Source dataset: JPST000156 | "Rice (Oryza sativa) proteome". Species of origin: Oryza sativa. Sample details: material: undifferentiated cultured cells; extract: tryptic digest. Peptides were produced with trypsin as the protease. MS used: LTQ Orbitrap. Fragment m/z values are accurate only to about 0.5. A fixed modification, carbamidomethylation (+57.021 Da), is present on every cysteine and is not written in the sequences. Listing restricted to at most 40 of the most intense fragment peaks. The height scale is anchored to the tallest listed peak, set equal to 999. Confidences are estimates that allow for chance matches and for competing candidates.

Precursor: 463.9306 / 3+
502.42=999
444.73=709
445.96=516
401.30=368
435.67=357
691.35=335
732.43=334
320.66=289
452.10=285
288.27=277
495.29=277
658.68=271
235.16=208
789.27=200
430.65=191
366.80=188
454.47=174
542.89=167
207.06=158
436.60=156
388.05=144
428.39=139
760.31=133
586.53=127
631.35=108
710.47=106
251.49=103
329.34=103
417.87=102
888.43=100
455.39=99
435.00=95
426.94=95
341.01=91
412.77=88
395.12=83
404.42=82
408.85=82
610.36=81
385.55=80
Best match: KVDM[+15.9949]LEGVTILR (confident)
Modifications: oxidation on M4
Formula: C60H108N16O19S
Matched intensity: 42%
Observed mass: 1388.770 Da
Order taken from the database: V2-E6, L11-R12
Fragment matches:
502.42=999 <y4>
444.73=709 <b8++>
445.96=516 <unknown>
401.30=368 <y3>
435.67=357 <unknown>
691.35=335 <unknown>
732.43=334 <b6>
320.66=289 <unknown>
452.10=285 <unknown>
288.27=277 <y2>
495.29=277 <b9++>
658.68=271 <unknown>
235.16=208 <unknown>
789.27=200 <unknown>
430.65=191 <unknown>
366.80=188 <b6++>
454.47=174 <unknown>
542.89=167 <b10-H2O++>
207.06=158 <unknown>
436.60=156 <unknown>
388.05=144 <unknown>
428.39=139 <unknown>
760.31=133 <unknown>
586.53=127 <unknown>
631.35=108 <y11++>
710.47=106 <unknown>
251.49=103 <unknown>
329.34=103 <unknown>
417.87=102 <unknown>
888.43=100 <b8>
455.39=99 <unknown>
435.00=95 <unknown>
426.94=95 <unknown>
341.01=91 <unknown>
412.77=88 <unknown>
395.12=83 <b7++>
404.42=82 <unknown>
408.85=82 <unknown>
610.36=81 <unknown>
385.55=80 <unknown>